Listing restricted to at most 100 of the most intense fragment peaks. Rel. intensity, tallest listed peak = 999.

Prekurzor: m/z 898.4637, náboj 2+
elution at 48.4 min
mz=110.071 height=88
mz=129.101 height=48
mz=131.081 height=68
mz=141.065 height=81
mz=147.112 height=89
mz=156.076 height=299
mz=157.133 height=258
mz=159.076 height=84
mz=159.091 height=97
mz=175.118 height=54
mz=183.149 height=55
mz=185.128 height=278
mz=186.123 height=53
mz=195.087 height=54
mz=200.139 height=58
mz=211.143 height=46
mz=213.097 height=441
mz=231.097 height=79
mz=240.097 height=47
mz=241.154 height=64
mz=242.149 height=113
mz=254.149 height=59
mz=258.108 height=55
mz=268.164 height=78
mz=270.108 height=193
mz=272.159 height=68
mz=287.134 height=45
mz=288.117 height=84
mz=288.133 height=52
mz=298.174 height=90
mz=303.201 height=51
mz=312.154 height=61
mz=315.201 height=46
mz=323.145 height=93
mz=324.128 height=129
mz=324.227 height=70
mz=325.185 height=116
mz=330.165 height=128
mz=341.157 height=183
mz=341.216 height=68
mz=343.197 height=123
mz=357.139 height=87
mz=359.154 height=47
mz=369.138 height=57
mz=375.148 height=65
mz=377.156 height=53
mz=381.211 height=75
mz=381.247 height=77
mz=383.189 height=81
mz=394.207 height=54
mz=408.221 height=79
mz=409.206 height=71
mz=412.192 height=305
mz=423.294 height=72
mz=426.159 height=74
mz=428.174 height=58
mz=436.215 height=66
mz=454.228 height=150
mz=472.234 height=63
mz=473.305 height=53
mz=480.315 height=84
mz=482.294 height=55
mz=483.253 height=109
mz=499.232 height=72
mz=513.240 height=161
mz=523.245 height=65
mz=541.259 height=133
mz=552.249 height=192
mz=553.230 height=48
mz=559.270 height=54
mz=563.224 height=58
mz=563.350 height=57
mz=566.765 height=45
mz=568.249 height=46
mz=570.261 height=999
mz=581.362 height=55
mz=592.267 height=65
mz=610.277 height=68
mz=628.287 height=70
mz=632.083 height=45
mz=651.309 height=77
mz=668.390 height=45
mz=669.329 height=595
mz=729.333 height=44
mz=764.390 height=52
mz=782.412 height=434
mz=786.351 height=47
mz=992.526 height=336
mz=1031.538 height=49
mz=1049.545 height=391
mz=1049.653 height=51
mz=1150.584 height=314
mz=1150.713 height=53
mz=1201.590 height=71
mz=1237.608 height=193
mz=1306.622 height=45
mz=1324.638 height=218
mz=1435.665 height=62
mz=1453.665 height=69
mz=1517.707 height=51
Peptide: ALGTESSTGPILVGTAQGH
Probability correct: 99%
Not ruled out: nothing close
Theoretical neutral mass: 1794.9112 Da
Explained intensity: 59%
Species: Homo sapiens
Neutral mass: 1794.913 Da
Order not fixed by the main ion series: A1-L2, S7-I11
Interpreted peaks: 110.07: imm H; 131.08: int GT-CO; 141.07: int GT-H2O; 156.08: y1+; 157.13: a2+; 159.08: int GT; 183.15: int PI-CO; 185.13: b2+; 195.09: y2-H2O+; 211.14: int PI; 213.10: y2+; 231.10: int TE; 242.15: b3+; 254.15: int LGT-H2O; 268.16: int GPI; 270.11: int GTE-H2O; 272.16: int LGT; 288.12: int GTE; 315.20: a4+; 323.15: y3-H2O+; 324.13: y3-NH3+; 324.23: int PIL; 325.19: b4-H2O+; 341.16: y3+; 343.20: b4+; 375.15: int GTES; 381.25: int GPIL; 412.19: y4+; 423.29: int PILV; 454.23: b5-H2O+; 472.23: b5+; 480.32: int PILVG; 513.24: y5+; 541.26: b6-H2O+; 552.25: y6-H2O+; 553.23: y6-NH3+; 559.27: b6+; 570.26: y6+; 581.36: int PILVGT; 628.29: b7-H2O+; 669.33: y7+; 729.33: b8-H2O+; 782.41: y8+

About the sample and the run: Organism: Homo sapiens. Conditions of this sample: clinical group: histologically normal; time: adult; material: CD8+ T cells; extract: basic reversed-phase peptide fractionation; method: basic reversed-phase fractionation, LTQ Orbitrap Elite; fraction: 12. The fragmentation method was HCD.